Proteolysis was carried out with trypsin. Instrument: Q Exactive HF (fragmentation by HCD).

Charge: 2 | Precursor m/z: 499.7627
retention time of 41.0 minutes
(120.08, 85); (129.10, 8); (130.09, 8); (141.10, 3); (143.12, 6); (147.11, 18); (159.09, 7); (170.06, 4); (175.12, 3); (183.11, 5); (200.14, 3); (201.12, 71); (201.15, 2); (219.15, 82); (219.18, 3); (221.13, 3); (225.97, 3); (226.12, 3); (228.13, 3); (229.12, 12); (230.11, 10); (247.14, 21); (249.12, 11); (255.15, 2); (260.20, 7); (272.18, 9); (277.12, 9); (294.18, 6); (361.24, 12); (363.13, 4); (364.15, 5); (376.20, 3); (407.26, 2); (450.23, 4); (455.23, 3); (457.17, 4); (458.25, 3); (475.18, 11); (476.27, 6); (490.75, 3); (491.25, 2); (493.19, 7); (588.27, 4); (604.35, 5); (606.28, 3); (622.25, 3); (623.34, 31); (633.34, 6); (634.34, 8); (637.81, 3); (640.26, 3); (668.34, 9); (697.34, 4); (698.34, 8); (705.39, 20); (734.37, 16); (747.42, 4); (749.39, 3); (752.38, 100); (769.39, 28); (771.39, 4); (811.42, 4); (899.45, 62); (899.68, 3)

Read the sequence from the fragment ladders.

With a charge of 2+, the precursor at m/z 499.7627 amounts to 997.511 Da as a neutral molecule.

y series, read from the C-terminus, starting from water plus a proton (19.018):
y1 147.11: +128.09 = K
y2 260.20: +113.09 = L/I
y3 361.24: +101.04 = T
y4 476.27: +115.03 = D
y5 623.34: +147.07 = F
y6 752.38: +129.04 = E
y7 899.45: +147.07 = F
Gap from the last y ion to MH+: 99.07 = V

Peptide matched to the spectrum: VFEFDTIK, computed mass 997.512 Da. The mass differences alone cannot distinguish L from I.

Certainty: near certain
Assignments: 147.11 is y1, 260.20 is y2, 361.24 is y3, 476.27 is y4, 623.34 is y5, 752.38 is y6, 899.45 is y7, 450.23 is y7^2+, 247.14 is b2, 129.10 is y1-H2O, 130.09 is y1-NH3, 734.37 is y6-H2O, 219.15 is a2, 491.25 is precursor-NH3^2+, 249.12 is int FE-CO, 277.12 is int FE, 364.15 is int FDT, 493.19 is int EFDT, 120.08 is imm(F)